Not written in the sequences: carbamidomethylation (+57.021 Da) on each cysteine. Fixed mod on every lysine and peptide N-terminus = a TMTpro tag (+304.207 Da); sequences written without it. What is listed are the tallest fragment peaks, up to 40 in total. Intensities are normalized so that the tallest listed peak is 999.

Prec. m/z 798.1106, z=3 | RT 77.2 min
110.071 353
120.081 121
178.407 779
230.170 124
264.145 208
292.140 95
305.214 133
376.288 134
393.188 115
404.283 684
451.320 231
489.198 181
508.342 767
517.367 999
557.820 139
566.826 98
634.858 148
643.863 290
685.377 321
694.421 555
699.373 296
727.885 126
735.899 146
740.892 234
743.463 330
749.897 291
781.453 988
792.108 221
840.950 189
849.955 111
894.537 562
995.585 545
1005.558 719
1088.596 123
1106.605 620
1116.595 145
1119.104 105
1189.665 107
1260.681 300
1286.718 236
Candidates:
  VLPEFDTPGHTLSWGK, 99%
Mods: only the fixed ones
Calculated monoisotopic mass: 2391.3084 Da
Matched intensity: 87%
Bond coverage: 13 of 15
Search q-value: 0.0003
Organism: Homo sapiens
Precursor neutral mass: 2391.310 Da
Fragment ions: 451.320 [y(1)], 508.342 [y(2)], 694.421 [y(3)], 781.453 [y(4)], 894.537 [y(5)], 995.585 [y(6)], 566.826 [y(7)^2], 1189.665 [y(8)], 1286.718 [y(9)], 643.863 [y(9)^2], 404.283 [b(1)], 517.367 [b(2)], 743.463 [b(4)], 1005.558 [b(6)], 1106.605 [b(7)], 1260.681 [b(9)], 699.373 [b(10)^2], 749.897 [b(11)^2], 849.955 [b(13)^2], 557.820 [y(7)-H2O^2], 634.858 [y(9)-H2O^2], 685.377 [y(10)-H2O^2], 1088.596 [b(7)-H2O], 740.892 [b(11)-H2O^2], 840.950 [b(13)-H2O^2], 376.288 [a(1)], 792.108 [p-H2O^3], 292.140 [int(PGH)], 393.188 [int(TPGH)], 489.198 [int(PEFD)], 110.071 [immonium H], 120.081 [immonium F], 305.214 [tag ion]

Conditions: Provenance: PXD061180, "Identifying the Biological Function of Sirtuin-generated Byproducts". The sample was sourced from Homo sapiens. Recorded for this sample: strain: HCT116; material: cell lysate; extract: soluble fraction after 48-58 °C heat gradient; multiplexed treatments: water control, O-acetyl-ADP-ribose, ADP-ribose, nicotinamide, NAD, AMP (1 mM each). Digestion protease: trypsin. These are HCD spectra acquired on Orbitrap Fusion Lumos.